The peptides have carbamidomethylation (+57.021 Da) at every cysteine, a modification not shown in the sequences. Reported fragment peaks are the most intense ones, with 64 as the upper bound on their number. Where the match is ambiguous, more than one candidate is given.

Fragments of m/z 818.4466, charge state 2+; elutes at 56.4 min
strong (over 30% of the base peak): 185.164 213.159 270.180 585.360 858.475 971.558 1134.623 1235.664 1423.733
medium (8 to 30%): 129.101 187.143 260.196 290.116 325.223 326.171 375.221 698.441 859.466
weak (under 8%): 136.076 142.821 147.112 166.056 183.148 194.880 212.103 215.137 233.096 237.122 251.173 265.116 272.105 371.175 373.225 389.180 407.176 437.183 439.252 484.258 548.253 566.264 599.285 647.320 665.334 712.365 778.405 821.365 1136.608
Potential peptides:
#1 LVGMTYICLPLDLK 0.99
PTMs: only the fixed ones; Elemental formula: C75H126N16O20S2; Calculated monoisotopic mass: 1634.8776 Da; Matched intensity: 86%; Bond coverage: 11 of 13; Order not fixed by the main ion series: L1-V2, P10-L11
Peak assignments: 129.101 y(1)-H2O, 136.076 Imm-Y, 147.112 y(1), 185.164 a(2), 213.159 b(2), 233.096 int(MT), 237.122 int(TY-CO), 260.196 y(2), 265.116 int(TY), 270.180 b(3), 272.105 int(GMT-H2O), 290.116 int(GMT), 326.171 int(PLD), 371.175 int(CLP), 375.221 y(3), 437.183 int(YIC), 439.252 int(LPLD), 484.258 b(5)-H2O, 585.360 y(5), 647.320 b(6)-H2O, 665.334 b(6), 698.441 y(6), 712.365 y(12)++, 778.405 b(7), 858.475 y(7), 971.558 y(8), 1134.623 y(9), 1235.664 y(10), 1423.733 y(12)

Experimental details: The sample was obtained from Nezara viridula. Salivary gland proteomes of two phytophagous stink bugs, the invasive brown marmorated stink bug and the native southern green stink bug, were characterised by LC-MS/MS to compare salivary protein functions relevant to plant-insect interactions. This part of the dataset holds the southern green stink bug sample. Salivary glands from four mature females dissected, crushed and sonicated in extraction buffer; reduced, alkylated, cleaned up with a 2D Clean-Up Kit, digested in solution with trypsin; LC-MS/MS on Q Exactive Plus, positive ion mode. Conditions of this sample: material: salivary glands; sex and stage: mature female; extract: soluble protein extract, trypsin digest. Digestion was done with trypsin. Data acquired on Q Exactive Plus.